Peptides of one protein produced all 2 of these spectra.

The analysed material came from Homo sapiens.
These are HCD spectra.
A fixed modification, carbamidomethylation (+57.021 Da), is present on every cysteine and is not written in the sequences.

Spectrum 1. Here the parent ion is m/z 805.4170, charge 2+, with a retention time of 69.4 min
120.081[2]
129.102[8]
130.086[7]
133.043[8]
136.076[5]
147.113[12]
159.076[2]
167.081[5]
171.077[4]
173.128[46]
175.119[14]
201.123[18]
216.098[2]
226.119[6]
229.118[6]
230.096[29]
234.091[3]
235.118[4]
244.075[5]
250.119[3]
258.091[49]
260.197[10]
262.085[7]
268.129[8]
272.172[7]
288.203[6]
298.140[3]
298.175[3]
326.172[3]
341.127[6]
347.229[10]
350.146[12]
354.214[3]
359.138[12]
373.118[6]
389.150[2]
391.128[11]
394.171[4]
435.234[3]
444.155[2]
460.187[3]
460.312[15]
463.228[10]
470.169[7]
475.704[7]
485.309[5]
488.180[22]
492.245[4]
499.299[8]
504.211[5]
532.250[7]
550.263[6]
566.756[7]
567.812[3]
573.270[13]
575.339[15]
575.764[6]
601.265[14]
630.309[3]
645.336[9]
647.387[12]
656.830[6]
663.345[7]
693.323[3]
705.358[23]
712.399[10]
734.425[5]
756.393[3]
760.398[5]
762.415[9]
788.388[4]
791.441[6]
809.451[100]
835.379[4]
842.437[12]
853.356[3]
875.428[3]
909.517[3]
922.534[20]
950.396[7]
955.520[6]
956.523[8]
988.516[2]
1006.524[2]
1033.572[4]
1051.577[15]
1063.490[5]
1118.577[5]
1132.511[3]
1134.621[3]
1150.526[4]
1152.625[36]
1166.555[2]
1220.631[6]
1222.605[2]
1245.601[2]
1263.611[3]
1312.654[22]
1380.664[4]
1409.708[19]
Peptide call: SLPCTELPHDLSLK - 0.99
Peak labels: 809.451 is y(7), 258.091 is internal-PC, 173.128 is a(2), 1152.625 is y(10), 230.096 is internal-PC-CO, 705.358 is y(12)^2, 488.180 is internal-PCTE, 1312.654 is y(11), 922.534 is y(8), 1409.708 is y(12), 201.123 is b(2), 460.312 is y(4), 1051.577 is y(9), 575.339 is y(5), 601.265 is internal-PCTEL, 359.138 is internal-PCT, 350.146 is internal-PHD, 147.113 is y(1), 391.128 is internal-CTE, 463.228 is internal-LPHD, 347.229 is y(3), 260.197 is y(2), 712.399 is y(6), 129.102 is y(1)-H2O, 133.043 is Imm-C(cam), 130.086 is y(1)-NH3, 566.756 is b(10)-H2O^2, 663.345 is internal-PHDLSL, 262.085 is internal-CT, 791.441 is y(7)-H2O, 229.118 is internal-DL, 373.118 is internal-CTE-H2O, 575.764 is b(10)^2, 656.830 is y(11)^2, 550.263 is internal-PHDLS, 341.127 is internal-PCT-H2O, 244.075 is internal-CT-H2O, 504.211 is internal-CTEL, 235.118 is internal-PH, 1033.572 is y(9)-H2O, 1150.526 is b(10), 1134.621 is y(10)-H2O, 1132.511 is b(10)-H2O, 1263.611 is b(11), 234.091 is internal-CT-CO, 567.812 is y(10)-H2O^2, 298.175 is b(3), 1245.601 is b(11)-H2O

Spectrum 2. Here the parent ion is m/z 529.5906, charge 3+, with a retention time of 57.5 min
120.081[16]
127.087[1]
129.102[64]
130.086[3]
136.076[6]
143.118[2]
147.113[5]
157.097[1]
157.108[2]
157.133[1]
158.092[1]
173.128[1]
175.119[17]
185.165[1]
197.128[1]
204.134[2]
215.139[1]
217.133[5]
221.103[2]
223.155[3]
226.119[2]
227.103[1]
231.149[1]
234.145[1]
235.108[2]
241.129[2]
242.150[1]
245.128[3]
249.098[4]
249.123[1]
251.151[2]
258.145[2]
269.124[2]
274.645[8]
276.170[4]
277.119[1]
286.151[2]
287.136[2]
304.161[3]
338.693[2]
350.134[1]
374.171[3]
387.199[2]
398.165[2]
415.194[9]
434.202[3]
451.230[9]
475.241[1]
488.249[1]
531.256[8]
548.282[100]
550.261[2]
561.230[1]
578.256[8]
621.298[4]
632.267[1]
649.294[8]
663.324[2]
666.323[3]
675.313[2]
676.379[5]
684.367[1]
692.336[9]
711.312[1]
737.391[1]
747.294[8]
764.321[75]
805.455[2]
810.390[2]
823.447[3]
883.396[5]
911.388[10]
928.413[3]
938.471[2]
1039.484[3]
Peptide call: REEYADFKPFER - 0.99
Peak labels: 548.282 is y(4), 764.321 is b(6), 175.119 is y(1), 120.081 is Imm-F, 911.388 is b(7), 415.194 is b(3), 451.230 is y(3), 531.256 is y(4)-NH3, 274.645 is y(4)^2, 578.256 is b(4), 747.294 is b(6)-NH3, 649.294 is b(5), 136.076 is Imm-Y, 676.379 is y(5), 217.133 is internal-PF-CO, 883.396 is a(7), 276.170 is internal-FK, 621.298 is a(5), 245.128 is internal-PF, 304.161 is y(2), 374.171 is internal-PFE, 823.447 is y(6), 434.202 is y(3)-NH3, 1039.484 is b(8), 286.151 is b(2), 269.124 is b(2)-NH3, 287.136 is y(2)-NH3, 550.261 is a(4), 338.693 is y(5)^2, 157.108 is y(1)-H2O, 226.119 is y(3)^2, 938.471 is y(7), 387.199 is a(3), 398.165 is b(3)-NH3, 235.108 is internal-YA, 561.230 is b(4)-NH3, 277.119 is internal-FE, 158.092 is y(1)-NH3, 249.123 is internal-FE-CO, 350.134 is internal-YAD, 488.249 is internal-DFKP, 632.267 is b(5)-NH3

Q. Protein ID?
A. Reticulon-4 (RTN4, Q9NQC3).

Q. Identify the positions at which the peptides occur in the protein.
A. REEYADFKPFER (381-392), SLPCTELPHDLSLK (909-922).

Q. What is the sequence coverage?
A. The sequence coverage is 26 of 1192 residues, equal to 2%.